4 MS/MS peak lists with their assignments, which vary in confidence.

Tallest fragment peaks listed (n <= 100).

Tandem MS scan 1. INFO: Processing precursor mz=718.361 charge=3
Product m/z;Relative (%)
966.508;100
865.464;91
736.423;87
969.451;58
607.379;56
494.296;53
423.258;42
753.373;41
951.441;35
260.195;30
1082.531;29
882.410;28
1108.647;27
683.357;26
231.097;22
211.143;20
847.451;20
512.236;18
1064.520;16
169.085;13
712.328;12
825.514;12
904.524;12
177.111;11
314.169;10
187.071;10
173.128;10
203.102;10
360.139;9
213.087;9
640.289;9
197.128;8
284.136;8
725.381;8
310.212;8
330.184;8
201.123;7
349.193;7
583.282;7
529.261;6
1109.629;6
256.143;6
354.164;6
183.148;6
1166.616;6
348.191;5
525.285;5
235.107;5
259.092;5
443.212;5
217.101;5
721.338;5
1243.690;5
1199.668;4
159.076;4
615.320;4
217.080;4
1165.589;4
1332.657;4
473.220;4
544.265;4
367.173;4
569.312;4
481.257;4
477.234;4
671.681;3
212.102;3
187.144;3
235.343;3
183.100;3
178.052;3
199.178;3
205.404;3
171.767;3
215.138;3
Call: unassigned

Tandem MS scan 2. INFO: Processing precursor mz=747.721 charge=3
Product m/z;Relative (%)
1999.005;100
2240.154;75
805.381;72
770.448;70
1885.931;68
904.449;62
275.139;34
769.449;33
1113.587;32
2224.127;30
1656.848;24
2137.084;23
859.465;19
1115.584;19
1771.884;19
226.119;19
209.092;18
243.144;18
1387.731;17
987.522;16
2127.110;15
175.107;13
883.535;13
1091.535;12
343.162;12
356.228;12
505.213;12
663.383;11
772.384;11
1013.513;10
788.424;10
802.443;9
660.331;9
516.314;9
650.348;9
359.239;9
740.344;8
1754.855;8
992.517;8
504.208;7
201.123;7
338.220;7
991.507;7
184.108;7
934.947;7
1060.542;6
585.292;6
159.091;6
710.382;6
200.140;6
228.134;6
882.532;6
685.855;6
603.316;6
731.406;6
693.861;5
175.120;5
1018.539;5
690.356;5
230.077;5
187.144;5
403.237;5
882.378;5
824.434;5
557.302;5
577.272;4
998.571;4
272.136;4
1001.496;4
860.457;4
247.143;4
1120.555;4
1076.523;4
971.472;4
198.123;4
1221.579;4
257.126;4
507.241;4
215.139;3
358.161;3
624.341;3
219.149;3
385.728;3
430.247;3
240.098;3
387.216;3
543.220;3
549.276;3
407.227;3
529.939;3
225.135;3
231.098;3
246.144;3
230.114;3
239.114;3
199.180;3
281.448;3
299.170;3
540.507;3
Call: NKLNDLEDALQQAKE[+57.0215]DLAR - 35% / NKLNDLEDALQQAKED[+57.0215]LAR - 35% / another sequence or form - 30%
The peaks do not settle the modification site.
Identified fragments, taking the likeliest candidate: 175.120 y1, 225.135 b2-H2O, 226.119 b2-NH3, 243.144 b2, 338.220 b3-H2O, 343.162 internal LND, 356.228 b3, 358.161 internal DLE, 359.239 y3, 507.241 b9^2, 557.302 a5, 585.292 b5, 650.348 y11^2, 660.331 y5, 772.384 y13^2, 788.424 y6, 859.465 y7, 934.947 y16-NH3^2, 987.522 y8, 991.507 y17-NH3^2, 1115.584 y9, 1656.848 y14, 1754.855 y15-NH3, 1771.884 y15, 1885.931 y16, 1999.005 y17, 2127.110 y18

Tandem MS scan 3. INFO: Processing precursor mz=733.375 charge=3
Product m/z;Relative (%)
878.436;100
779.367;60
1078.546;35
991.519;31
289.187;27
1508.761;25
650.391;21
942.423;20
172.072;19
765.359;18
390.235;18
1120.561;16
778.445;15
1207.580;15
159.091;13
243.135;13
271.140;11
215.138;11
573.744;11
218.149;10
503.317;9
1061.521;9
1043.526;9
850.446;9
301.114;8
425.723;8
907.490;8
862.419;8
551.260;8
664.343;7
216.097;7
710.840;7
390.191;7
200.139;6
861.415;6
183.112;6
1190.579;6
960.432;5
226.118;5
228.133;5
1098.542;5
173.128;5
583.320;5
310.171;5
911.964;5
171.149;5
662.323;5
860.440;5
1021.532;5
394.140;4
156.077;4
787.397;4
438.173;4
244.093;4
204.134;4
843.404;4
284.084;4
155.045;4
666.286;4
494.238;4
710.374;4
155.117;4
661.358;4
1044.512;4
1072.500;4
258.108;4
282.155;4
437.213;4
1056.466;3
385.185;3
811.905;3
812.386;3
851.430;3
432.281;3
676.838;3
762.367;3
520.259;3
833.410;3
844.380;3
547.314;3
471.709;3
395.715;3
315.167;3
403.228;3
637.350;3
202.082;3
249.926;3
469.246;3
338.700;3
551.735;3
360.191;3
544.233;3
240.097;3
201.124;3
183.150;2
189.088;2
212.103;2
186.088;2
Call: LGEHNIDVLEGNEQFITAAK - 75% / another sequence or form - 25%
Identified fragments: 172.072 internal GN, 200.139 y2-H2O, 201.124 y2-NH3, 215.138 internal IT, 216.097 internal NE-CO, 218.149 y2, 228.133 internal NI, 240.097 internal EQ-H2O, 243.135 internal LE, 244.093 internal NE, 258.108 internal EQ, 289.187 y3, 301.114 internal EGN, 390.191 b7^2, 390.235 y4, 437.213 b4, 438.173 internal GEHN, 494.238 internal EHNI, 503.317 y5, 551.260 b5, 650.391 y6, 664.343 b6, 710.374 y13^2, 710.840 b13^2, 778.445 y7, 779.367 b7, 850.446 a8, 861.415 b8-NH3, 878.436 b8, 907.490 y8, 991.519 b9, 1021.532 y9, 1061.521 y10-NH3, 1078.546 y10, 1120.561 b10, 1190.579 y11-NH3, 1207.580 y11

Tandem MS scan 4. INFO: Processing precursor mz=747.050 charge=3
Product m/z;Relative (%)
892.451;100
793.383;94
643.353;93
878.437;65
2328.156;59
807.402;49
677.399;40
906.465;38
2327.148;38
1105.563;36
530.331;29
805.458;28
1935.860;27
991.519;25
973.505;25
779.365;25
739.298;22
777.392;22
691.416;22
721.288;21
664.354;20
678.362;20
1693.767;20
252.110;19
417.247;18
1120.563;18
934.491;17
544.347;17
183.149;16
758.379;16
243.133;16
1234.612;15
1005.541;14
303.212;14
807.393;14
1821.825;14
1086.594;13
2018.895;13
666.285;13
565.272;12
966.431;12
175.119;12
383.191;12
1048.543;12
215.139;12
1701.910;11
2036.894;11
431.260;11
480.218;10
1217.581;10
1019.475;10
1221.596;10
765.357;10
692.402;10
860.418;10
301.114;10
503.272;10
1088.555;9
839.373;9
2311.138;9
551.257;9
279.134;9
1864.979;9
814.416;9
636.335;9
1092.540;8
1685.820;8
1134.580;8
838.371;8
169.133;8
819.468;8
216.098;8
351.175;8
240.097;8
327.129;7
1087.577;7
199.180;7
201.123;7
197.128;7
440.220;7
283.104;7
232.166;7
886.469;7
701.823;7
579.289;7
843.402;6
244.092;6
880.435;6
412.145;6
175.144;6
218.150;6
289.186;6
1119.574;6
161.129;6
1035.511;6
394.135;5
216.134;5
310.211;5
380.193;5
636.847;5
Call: none found

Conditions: Source organism: Flavobacterium johnsoniae. Digestion of the proteins employed trypsin. Acquisition was done on Q Exactive Plus. Processing: isotope clusters collapsed and converted to charge 1; other peaks left as measured.